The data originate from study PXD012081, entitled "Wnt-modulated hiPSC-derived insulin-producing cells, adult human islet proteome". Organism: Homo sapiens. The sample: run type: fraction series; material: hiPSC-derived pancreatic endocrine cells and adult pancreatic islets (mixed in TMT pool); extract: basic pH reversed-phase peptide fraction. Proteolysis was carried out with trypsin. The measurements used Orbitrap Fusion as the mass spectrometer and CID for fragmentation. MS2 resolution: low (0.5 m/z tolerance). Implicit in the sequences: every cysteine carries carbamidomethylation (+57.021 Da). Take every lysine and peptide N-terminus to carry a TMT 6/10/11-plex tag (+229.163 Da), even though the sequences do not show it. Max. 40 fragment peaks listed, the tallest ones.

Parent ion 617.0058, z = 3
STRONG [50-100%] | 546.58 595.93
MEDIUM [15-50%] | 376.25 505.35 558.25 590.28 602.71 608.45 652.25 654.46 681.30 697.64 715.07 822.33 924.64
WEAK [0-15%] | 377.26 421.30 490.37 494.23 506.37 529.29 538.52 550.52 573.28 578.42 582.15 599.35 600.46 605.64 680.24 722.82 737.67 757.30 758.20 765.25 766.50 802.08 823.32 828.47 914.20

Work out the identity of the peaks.
421.30,y3 +VM[+15.9949]R
558.25,y4 +H
914.20,y7 +ENI
599.35,y10 2+ +IGI
505.35,b2 +FQ
652.25,b3 +F
765.25,b4 +I
822.33,b5 +G
715.07,b10 2+
590.28,b8 2+ or y10-H2O 2+
506.37,b2 M+1
823.32,b5 M+1

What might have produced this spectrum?
FQFIGIENIHVM[+15.9949]R
Posterior probability: 99%
Next best: none

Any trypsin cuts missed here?
Missed sites: 0.

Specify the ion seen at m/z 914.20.
Identity of m/z 914.20: y7 - the last 7 residues (ENIHVMR), charge 1+.